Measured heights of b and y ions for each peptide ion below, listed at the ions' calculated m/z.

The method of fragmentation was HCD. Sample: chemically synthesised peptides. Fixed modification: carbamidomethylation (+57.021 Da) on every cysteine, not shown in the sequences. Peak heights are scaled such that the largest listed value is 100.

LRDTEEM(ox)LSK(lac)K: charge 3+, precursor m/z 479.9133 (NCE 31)
• 147.113  20 y(1)
• 217.634  1 y(3) 2+
• 243.637  2 b(4) 2+
• 270.192  8 b(2)
• 274.176  4 y(4) 2+
• 308.158  7 b(5) 2+
• 347.229  24 y(2)
• 347.694  11 y(5) 2+
• 372.680  13 b(6) 2+
• 385.219  9 b(3)
• 434.261  100 y(3)
• 446.197  3 b(7) 2+
• 486.267  27 b(4)
• 547.345  77 y(4)
• 615.310  46 b(5)
• 646.314  1 b(10) 2+
• 694.380  24 y(5)
• 744.352  65 b(6)
• 823.423  4 y(6)
• 891.388  18 b(7)
• 1004.472  1 b(8)

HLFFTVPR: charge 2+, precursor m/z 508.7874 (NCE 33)
• 175.119  56 y(1)
• 251.150  39 b(2)
• 272.172  10 y(2)
• 310.182  69 y(5) 2+
• 472.288  8 y(4)
• 545.287  32 b(4)
• 619.356  24 y(5)
• 766.425  100 y(6)
• 879.509  35 y(7)

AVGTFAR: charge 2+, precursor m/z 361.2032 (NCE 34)
• 171.113  4 b(2)
• 175.119  100 y(1)
• 228.134  9 b(3)
• 246.156  12 y(2)
• 276.150  7 y(5) 2+
• 329.182  2 b(4)
• 393.224  21 y(3)

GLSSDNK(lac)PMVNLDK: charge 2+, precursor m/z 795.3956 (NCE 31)
• 147.113  15 y(1)
• 171.113  26 b(2)
• 258.145  9 b(3)
• 262.140  28 y(2)
• 375.224  13 y(3)
• 408.718  3 y(7) 2+
• 460.204  3 b(5)
• 489.267  33 y(4)
• 508.776  1 y(8) 2+
• 574.247  2 b(6)
• 588.335  15 y(5)
• 664.829  1 b(12) 2+
• 710.343  2 y(12) 2+
• 719.376  5 y(6)
• 774.363  11 b(7)
• 816.428  100 y(7)
• 871.416  2 b(8)
• 1002.456  2 b(9)
• 1016.544  13 y(8)
• 1101.525  1 b(10)
• 1130.587  8 y(9)
• 1215.567  1 b(11)
• 1245.614  6 y(10)
• 1328.651  1 b(12)
• 1332.646  12 y(11)
• 1419.678  4 y(12)

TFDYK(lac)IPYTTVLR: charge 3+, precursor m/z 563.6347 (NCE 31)
• 175.119  37 y(1)
• 249.123  9 b(2)
• 288.203  9 y(2)
• 364.150  57 b(3)
• 387.271  3 y(3)
• 425.245  28 y(7) 2+
• 469.237  3 b(7) 2+
• 488.319  13 y(4)
• 527.214  21 b(4)
• 589.367  73 y(5)
• 663.377  14 y(10) 2+
• 727.330  24 b(5)
• 752.430  17 y(6)
• 794.424  5 y(12) 2+
• 840.414  16 b(6)
• 849.483  100 y(7)

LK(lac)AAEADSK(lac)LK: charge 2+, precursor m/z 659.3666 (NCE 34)
• 147.113  6 y(1)
• 260.197  5 y(2)
• 314.207  40 b(2)
• 385.245  21 b(3)
• 456.282  3 b(4)
• 460.313  8 y(3)
• 547.345  18 y(4)
• 585.324  1 b(5)
• 602.825  3 y(10) 2+
• 662.372  9 y(5)
• 733.409  18 y(6)
• 771.388  1 b(7)
• 858.420  2 b(8)
• 862.452  18 y(7)
• 933.489  40 y(8)
• 1004.526  100 y(9)
• 1204.642  5 y(10)

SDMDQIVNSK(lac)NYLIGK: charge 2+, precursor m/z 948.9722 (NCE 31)
• 147.113  31 y(1)
• 203.066  21 b(2)
• 204.134  100 y(2)
• 317.218  45 y(3)
• 334.107  12 b(3)
• 430.302  26 y(4)
• 449.134  32 b(4)
• 577.192  35 b(5)
• 593.366  17 y(5)
• 690.276  32 b(6)
• 707.409  22 y(6)
• 789.345  10 b(7)
• 905.456  3 y(15) 2+
• 907.525  20 y(7)
• 990.420  1 b(9)
• 994.557  17 y(8)
• 1108.600  50 y(9)
• 1207.668  61 y(10)
• 1320.752  15 y(11)
• 1467.642  6 b(12)
• 1563.838  1 y(13)
• 1693.810  1 b(14)

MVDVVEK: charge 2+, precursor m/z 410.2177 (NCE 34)
• 147.113  100 y(1)
• 231.116  9 b(2)
• 276.155  37 y(2)
• 346.143  12 b(3)
• 375.224  28 y(3)
• 474.292  12 y(4)
• 544.280  4 b(5)
• 589.319  30 y(5)
• 688.388  16 y(6)

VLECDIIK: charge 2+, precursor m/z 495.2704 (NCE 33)
• 147.113  32 y(1)
• 213.160  24 b(2)
• 260.197  19 y(2)
• 342.202  4 b(3)
• 373.281  10 y(3)
• 445.736  5 y(7) 2+
• 488.308  7 y(4)
• 502.233  5 b(4)
• 617.260  2 b(5)
• 648.339  31 y(5)
• 777.381  100 y(6)
• 890.465  51 y(7)

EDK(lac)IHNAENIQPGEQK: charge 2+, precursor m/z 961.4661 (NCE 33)
• 147.113  5 y(1)
• 275.171  10 y(2)
• 404.214  2 y(3)
• 445.193  25 b(3)
• 461.235  7 y(4)
• 558.277  100 b(4)
• 558.288  100 y(5)
• 682.826  8 b(11) 2+
• 682.831  8 y(12) 2+
• 686.347  4 y(6)
• 695.336  11 b(5)
• 799.431  3 y(7)
• 809.379  9 b(6)
• 880.416  10 b(7)
• 913.474  5 y(8)
• 1009.458  9 b(8)
• 1042.516  3 y(9)
• 1113.553  7 y(10)
• 1123.501  11 b(9)
• 1227.596  11 y(11)
• 1236.585  15 b(10)
• 1364.644  32 b(11)
• 1364.655  32 y(12)

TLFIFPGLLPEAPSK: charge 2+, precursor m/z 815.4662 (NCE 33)
• 147.113  10 y(1)
• 215.139  78 b(2)
• 234.145  7 y(2)
• 331.198  34 y(3)
• 362.207  84 b(3)
• 402.235  20 y(4)
• 475.292  11 b(4)
• 504.790  6 y(10) 2+
• 628.330  100 y(6)
• 741.414  14 y(7)
• 854.498  5 y(8)
• 911.520  10 y(9)
• 1008.572  90 y(10)
• 1155.641  27 y(11)
• 1268.725  5 y(12)
• 1299.735  10 b(12)
• 1415.793  3 y(13)

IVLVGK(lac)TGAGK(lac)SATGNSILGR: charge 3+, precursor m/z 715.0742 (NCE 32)
• 175.119  39 y(1)
• 213.160  69 b(2)
• 232.140  31 y(2)
• 326.244  41 b(3)
• 345.224  29 y(3)
• 409.230  3 y(8) 2+
• 425.312  9 b(4)
• 444.749  1 y(9) 2+
• 456.282  3 b(9) 2+
• 458.309  12 y(4)
• 482.334  1 b(5)
• 545.341  15 y(5)
• 588.323  4 y(11) 2+
• 628.366  1 b(12) 2+
• 652.352  13 y(13) 2+
• 659.383  16 y(6)
• 680.863  2 y(14) 2+
• 682.450  8 b(6)
• 716.405  100 y(7)
• 731.386  12 y(15) 2+
• 783.497  5 b(7)
• 817.453  62 y(8)
• 840.519  4 b(8)
• 888.490  49 y(9)
• 909.489  1 y(18) 2+
• 911.556  1 b(9)
• 956.541  7 b(19) 2+
• 968.578  8 b(10)
• 975.522  61 y(10)
• 1168.694  4 b(11)
• 1175.638  7 y(11)
• 1232.659  9 y(12)
• 1303.696  1 y(13)
• 1326.763  1 b(13)
• 1360.718  10 y(14)
• 1461.766  4 y(15)